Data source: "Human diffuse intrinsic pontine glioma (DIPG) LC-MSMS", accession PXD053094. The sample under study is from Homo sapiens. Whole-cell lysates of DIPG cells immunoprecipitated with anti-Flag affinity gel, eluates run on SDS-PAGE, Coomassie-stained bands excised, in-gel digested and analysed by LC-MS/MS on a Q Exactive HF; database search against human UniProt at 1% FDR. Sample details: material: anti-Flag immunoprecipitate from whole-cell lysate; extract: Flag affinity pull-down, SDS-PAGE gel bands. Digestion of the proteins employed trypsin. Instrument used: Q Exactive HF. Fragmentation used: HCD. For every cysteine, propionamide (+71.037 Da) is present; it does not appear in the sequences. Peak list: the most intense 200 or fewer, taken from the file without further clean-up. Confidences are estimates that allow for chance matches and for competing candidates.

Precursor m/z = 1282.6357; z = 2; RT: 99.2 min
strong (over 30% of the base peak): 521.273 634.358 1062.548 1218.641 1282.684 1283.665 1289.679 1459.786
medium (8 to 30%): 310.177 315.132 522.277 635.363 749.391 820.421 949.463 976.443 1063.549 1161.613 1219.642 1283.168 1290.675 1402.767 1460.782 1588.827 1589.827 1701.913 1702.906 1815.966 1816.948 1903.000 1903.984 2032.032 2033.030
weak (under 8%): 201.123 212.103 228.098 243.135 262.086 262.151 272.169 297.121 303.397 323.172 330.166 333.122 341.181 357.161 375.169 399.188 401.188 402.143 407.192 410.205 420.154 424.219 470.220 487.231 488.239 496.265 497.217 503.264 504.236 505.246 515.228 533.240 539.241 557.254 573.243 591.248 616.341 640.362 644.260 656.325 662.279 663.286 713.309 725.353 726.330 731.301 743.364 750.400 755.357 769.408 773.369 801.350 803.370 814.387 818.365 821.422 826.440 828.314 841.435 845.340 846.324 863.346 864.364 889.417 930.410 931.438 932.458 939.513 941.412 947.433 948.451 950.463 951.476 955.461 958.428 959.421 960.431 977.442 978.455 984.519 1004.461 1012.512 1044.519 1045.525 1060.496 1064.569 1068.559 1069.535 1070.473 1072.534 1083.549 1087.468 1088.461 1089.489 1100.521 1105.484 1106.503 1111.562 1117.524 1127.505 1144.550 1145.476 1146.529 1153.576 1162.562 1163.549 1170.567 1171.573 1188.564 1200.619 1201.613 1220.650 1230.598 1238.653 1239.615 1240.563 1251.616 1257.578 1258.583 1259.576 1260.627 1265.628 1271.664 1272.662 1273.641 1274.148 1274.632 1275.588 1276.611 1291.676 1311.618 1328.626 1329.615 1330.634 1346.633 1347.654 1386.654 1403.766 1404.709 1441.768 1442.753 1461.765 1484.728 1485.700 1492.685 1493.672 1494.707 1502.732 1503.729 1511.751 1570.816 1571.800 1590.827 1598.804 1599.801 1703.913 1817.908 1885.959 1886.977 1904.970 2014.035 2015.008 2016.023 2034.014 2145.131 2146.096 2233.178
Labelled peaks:
m/z 201.12: int. SL
m/z 212.10: int. PN
m/z 243.14: int. LE
m/z 262.09: int. CS
m/z 310.18: y2
m/z 330.17: int. SLE
m/z 333.12: b3
m/z 357.16: int. CSL-H2O
m/z 375.17: int. CSL
m/z 402.14: b4-H2O
m/z 407.19: y3-NH3
m/z 420.15: b4
m/z 424.22: y3
m/z 503.26: y4-H2O
m/z 505.25: a5
m/z 515.23: b5-H2O
m/z 521.27: y4
m/z 522.28: y4 iso1
m/z 533.24: b5
m/z 634.36: y5
m/z 635.36: y5 iso1
m/z 662.28: b6
m/z 663.29: b6 iso1
m/z 731.30: b7-H2O
m/z 749.39: y6
m/z 750.40: y6 iso1
m/z 820.42: y7
m/z 821.42: y7 iso1
m/z 845.34: b8-H2O
m/z 846.32: b8-NH3
m/z 948.45: a9
m/z 949.46: y8
m/z 950.46: y8 iso1
m/z 958.43: b9-H2O
m/z 959.42: b9-NH3
m/z 960.43: b9-NH3 iso1
m/z 976.44: b9
m/z 977.44: b9 iso1
m/z 1062.55: y9
m/z 1063.55: y9 iso1
m/z 1087.47: b10-H2O
m/z 1088.46: b10-NH3
m/z 1105.48: b10
m/z 1145.48: b11-NH3
m/z 1161.61: y10
m/z 1200.62: y11-H2O
m/z 1201.61: y11-H2O iso1
m/z 1218.64: y11
m/z 1219.64: y11 iso1
m/z 1220.65: y11 iso2
m/z 1230.60: y23-NH3²⁺
m/z 1257.58: b12-H2O
m/z 1258.58: b12-H2O iso1
m/z 1259.58: b12-H2O iso2
m/z 1271.66: y12-H2O
m/z 1272.66: y12-H2O iso1
m/z 1273.64: precursor-H2O²⁺
m/z 1274.15: precursor-H2O²⁺ iso1
m/z 1275.59: b12
m/z 1289.68: y12
m/z 1290.68: y12 iso1
m/z 1291.68: y12 iso2
m/z 1328.63: b13-H2O
m/z 1329.62: b13-NH3
m/z 1346.63: b13
m/z 1402.77: y13
m/z 1403.77: y13 iso1
m/z 1441.77: y14-H2O
m/z 1442.75: y14-NH3
m/z 1459.79: y14
m/z 1460.78: y14 iso1
m/z 1484.73: b15-H2O
m/z 1485.70: b15-NH3
m/z 1502.73: b15
m/z 1503.73: b15 iso1
m/z 1570.82: y15-H2O
m/z 1571.80: y15-NH3
m/z 1588.83: y15
m/z 1589.83: y15 iso1
m/z 1590.83: y15 iso2
m/z 1701.91: y16
m/z 1702.91: y16 iso1
m/z 1703.91: y16 iso2
m/z 1815.97: y17
m/z 1885.96: y18-NH3
m/z 1886.98: y18-NH3 iso1
m/z 1903.00: y18
m/z 2014.04: y19-H2O
m/z 2015.01: y19-NH3
m/z 2016.02: y19-NH3 iso1
m/z 2032.03: y19
m/z 2033.03: y19 iso1
m/z 2145.13: y20
Call: SACSLESNLEGLAGVLEADLPNYK (secure)
Mods: only the fixed ones; Formula: C110H178N28O40S; Theoretical neutral mass: 2563.2476 Da; Precursor error: +3.6 ppm; Matched intensity: 69%; Bonds covered: 20 of 23; Order not shown by the fragments: S1-C3, Y23-K24